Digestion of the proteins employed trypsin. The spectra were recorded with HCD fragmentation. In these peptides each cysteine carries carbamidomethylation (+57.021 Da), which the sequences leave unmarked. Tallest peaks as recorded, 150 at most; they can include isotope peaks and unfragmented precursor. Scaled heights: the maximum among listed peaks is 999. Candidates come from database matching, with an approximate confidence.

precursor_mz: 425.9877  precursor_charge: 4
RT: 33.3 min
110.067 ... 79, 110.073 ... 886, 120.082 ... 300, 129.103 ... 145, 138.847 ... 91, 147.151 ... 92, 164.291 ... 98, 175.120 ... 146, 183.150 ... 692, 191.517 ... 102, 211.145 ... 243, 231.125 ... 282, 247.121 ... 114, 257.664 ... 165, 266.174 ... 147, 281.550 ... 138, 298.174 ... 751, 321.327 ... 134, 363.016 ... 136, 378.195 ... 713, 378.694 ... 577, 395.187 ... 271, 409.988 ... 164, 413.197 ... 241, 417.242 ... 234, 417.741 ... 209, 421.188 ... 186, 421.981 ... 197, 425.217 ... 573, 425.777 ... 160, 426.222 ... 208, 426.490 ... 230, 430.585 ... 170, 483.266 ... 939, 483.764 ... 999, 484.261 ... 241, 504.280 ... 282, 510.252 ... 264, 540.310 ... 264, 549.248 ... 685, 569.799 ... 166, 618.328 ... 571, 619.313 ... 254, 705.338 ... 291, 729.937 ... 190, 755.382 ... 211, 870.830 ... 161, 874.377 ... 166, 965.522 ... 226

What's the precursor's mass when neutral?
Mass (neutral) 1699.922 Da, computed as (m/z − 1.00728) × 4.

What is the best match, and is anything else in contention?
M(+15.99)KHPIIPIHNSLER
Probability correct: 0.99

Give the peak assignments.
mz,ion
175.12,y1
504.28,y4
618.33,y5
755.38,y6
378.20,y6^2
965.52,y8
483.27,y8^2
413.20,b3
510.25,b4
395.19,b3-H2O
409.99,p-CH4SO^4
110.07,H immonium
378.69,y6^2 M+1
483.76,y8^2 M+1
484.26,y8^2 M+2

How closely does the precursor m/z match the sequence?
The calculated value is m/z 425.9871, and the resulting error is +1.5 ppm.

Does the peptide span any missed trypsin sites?
Yes: after K2 (1 in all).